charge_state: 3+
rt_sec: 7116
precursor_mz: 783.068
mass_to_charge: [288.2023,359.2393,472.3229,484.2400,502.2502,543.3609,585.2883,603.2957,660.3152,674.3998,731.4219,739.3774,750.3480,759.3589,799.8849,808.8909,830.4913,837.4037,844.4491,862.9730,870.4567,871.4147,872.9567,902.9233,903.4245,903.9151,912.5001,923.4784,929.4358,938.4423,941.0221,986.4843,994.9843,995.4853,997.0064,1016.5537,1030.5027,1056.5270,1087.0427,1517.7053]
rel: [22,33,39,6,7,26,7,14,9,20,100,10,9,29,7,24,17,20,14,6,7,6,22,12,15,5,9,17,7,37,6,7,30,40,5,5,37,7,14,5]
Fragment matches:
288.2023  y(2)
359.2393  y(3)
472.3229  y(4)
484.2400  b(5)-H2O
502.2502  b(5)
543.3609  y(5)
585.2883  b(6)-H2O
603.2957  b(6)
660.3152  b(7)
674.3998  y(6)
731.4219  y(7)
739.3774  y(15) 2+
830.4913  y(8)
844.4491  y(17) 2+
870.4567  b(9)
872.9567  y(18) 2+
923.4784  y(19) 2+
1016.5537  y(10)
1056.5270  b(11)
1517.7053  b(16)
Candidate peptides:
#1 GIETTTGPLGQ[Deamidated]GFAN[Deamidated]AVGMALALR	0.95
Formula: C102H167N27O34S
Calculated mass: 2346.1889 Da
Cleavages seen: 13 of 23
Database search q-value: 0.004
Precursor neutral mass: 2346.182 Da

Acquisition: The proteins had been digested by trypsin. The fragmentation method was CID, and the measurements were made on LTQ Orbitrap Velos.